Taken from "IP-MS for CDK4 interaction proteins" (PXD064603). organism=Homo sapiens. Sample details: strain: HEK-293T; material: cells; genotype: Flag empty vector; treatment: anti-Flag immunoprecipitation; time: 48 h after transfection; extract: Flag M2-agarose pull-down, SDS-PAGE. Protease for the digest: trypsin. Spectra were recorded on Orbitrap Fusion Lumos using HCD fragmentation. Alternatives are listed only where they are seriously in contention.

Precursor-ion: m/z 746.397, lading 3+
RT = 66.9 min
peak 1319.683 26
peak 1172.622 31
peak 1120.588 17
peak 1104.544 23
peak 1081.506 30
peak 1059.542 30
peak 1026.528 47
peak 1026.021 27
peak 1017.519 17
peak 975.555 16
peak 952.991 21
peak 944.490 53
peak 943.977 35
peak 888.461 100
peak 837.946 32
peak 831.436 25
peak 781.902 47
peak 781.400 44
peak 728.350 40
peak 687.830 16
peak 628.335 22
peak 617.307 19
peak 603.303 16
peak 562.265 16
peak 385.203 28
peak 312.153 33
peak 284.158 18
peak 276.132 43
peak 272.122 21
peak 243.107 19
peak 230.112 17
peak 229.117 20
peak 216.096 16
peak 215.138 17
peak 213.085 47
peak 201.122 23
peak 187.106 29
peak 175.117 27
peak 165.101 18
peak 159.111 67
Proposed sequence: SVFQTINQFLDLTLFTH[Carbamidomethyl]R 0.70
Interpreted peaks: {"175.117": "y1 +R", "617.307": "y4 +FTH[Carbamidomethyl]", "831.436": "y6 +TL", "1059.542": "y8 +DL", "1172.622": "y9 +L", "1319.683": "y10 +F", "781.400": "y12++ +NQ", "837.946": "y13++ +I", "888.461": "y14++ +T", "1026.021": "y16++ +FQ", "187.106": "b2 +SV", "943.977": "y15-NH3++", "1017.519": "y16-NH3++", "159.111": "a2", "201.122": "internal-LD-CO", "215.138": "internal-TI", "229.117": "internal-LD", "230.112": "internal-QT", "243.107": "internal-NQ", "276.132": "internal-FQ", "781.902": "y12++ isotope", "1026.528": "y16++ isotope"}